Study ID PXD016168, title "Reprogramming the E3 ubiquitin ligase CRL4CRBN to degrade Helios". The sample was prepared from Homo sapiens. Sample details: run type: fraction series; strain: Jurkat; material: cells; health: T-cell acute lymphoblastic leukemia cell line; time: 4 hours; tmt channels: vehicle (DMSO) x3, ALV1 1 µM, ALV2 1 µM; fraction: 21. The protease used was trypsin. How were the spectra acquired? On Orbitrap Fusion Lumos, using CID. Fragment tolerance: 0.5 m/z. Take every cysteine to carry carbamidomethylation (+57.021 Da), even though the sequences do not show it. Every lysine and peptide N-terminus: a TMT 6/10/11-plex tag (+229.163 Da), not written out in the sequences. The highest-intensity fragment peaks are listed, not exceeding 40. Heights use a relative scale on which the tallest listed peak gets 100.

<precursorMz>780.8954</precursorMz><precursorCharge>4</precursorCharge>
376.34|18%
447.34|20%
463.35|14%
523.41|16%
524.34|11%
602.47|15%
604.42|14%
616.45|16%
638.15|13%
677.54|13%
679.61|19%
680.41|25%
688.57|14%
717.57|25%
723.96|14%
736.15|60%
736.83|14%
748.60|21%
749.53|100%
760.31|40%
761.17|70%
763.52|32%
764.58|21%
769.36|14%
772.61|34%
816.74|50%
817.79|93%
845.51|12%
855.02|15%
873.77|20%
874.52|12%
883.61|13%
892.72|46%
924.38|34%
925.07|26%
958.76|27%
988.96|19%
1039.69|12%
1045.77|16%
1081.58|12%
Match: DGDVTVTNDGATILSM(ox)MDVDHQIAK (prob. 0.45); DGDVTVTNDGATILSMM(ox)DVDHQIAK (prob. 0.45)
The doubt is over which residue is modified.
Taxon: Homo sapiens | Precursor neutral mass: 3119.552 Da
Peak assignments (top candidate):
- b13-H2O++, 736.15
- b6 or y12++, 816.74
- y14++, 924.38
- b5, 717.57
- y2, 447.34
- y13++, 873.77
- b12-H2O++, 679.61
- y1, 376.34
- y17++, 1045.77
- b4, 616.45
- y4, 688.57
- y19+++, 769.36
- y7, 1039.69